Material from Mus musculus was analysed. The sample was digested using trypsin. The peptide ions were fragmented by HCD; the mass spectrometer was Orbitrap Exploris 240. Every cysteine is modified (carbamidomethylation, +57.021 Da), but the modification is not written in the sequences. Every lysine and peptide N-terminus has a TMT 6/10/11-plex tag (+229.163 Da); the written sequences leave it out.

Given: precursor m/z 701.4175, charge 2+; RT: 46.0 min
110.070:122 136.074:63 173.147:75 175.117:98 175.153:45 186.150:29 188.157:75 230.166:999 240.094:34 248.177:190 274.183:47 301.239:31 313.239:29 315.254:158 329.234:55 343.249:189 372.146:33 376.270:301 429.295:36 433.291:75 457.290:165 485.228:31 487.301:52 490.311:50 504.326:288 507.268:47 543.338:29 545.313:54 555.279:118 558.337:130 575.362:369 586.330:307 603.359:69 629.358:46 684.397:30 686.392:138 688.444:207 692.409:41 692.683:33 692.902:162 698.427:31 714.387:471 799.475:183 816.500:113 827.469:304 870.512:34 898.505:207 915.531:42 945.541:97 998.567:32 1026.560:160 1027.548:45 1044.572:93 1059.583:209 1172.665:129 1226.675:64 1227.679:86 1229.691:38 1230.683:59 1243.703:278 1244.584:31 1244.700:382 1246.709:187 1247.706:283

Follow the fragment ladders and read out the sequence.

The precursor at m/z 701.4175, charge 2+, has a neutral mass of 1400.820 Da.

y ions, from the C-terminus, starting at water plus a proton (19.018):
y1 376.270: +357.252 = K(+229.16)
y2 504.326: +128.056 = Q
y3 575.362: +71.036 = A
y4 688.444: +113.082 = L/I
y5 816.500: +128.056 = Q
y6 945.541: +129.041 = E
y7 1059.583: +114.042 = N
The gap from the last y ion to the whole peptide (MH+) is 342.24, which corresponds to L/I with the terminal +229.16

b-ion series, N-terminus onward, starting at 1.007 (a proton):
b1 343.249: +342.242 = L/I with the terminal +229.16
b2 457.290: +114.041 = N
b3 586.330: +129.040 = E
b4 714.387: +128.057 = Q
b5 827.469: +113.082 = L/I
b6 898.505: +71.036 = A
b7 1026.560: +128.055 = Q
From the last b ion up to MH+ less water: 357.26 = K(+229.16)

The peptide matched here is LNEQLAQK; its mass is calculated as 1400.839 Da. Caveat: nothing in these steps tells L from I.

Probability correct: 99%
Marked peaks:
* 230.166 = cleaved tag
* 714.387 = b4
* 575.362 = y3
* 586.330 = b3
* 827.469 = b5
* 376.270 = y1
* 504.326 = y2
* 1059.583 = y7
* 898.505 = b6
* 688.444 = y4
* 343.249 = b1
* 799.475 = y5-NH3
* 457.290 = b2
* 692.902 = precursor-NH3++
* 1026.560 = b7
* 315.254 = a1
* 686.392 = a4
* 558.337 = a3
* 816.500 = y5
* 945.541 = y6
* 487.301 = y2-NH3
* 692.409 = precursor-H2O++
* 429.295 = a2
* 870.512 = a6
* 372.146 = int(NEQ)
* 998.567 = a7
* 485.228 = int(NEQL)